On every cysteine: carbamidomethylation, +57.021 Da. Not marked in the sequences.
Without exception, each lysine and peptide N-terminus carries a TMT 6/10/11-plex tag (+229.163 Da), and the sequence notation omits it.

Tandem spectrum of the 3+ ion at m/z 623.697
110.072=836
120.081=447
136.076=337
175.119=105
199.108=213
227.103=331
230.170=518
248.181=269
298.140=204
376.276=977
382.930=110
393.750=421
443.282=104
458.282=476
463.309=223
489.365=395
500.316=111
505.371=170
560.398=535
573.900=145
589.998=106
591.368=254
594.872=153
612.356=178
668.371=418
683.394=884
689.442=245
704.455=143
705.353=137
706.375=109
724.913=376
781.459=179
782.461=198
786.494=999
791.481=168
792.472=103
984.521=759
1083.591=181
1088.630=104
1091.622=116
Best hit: LDPGAVSDVPEAIK
Reliability: 0.99
Not ruled out: -
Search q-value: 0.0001
Precursor neutral mass: 1868.069 Da
Ion assignments:
199.11: int PE-CO
227.10: int PE
230.17: cleaved tag
298.14: int PEA
376.28: y(1)
393.75: y(5)^2
443.28: y(6)^2
458.28: b(2)
489.37: y(2)
560.40: y(3)
612.36: b(4)
683.39: b(5)
689.44: y(4)
782.46: b(6)
786.49: y(5)
984.52: b(8)
1083.59: b(9)

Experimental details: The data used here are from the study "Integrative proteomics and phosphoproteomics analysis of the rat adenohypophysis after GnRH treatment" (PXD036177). Taxonomy: Rattus norvegicus. Sample conditions: material: adenohypophysis; multiplexed conditions: negative control and GnRH (gonadorelin) treated. Enzymatic digestion was performed using trypsin. Instrument used: Q Exactive HF. Fragmentation used: HCD.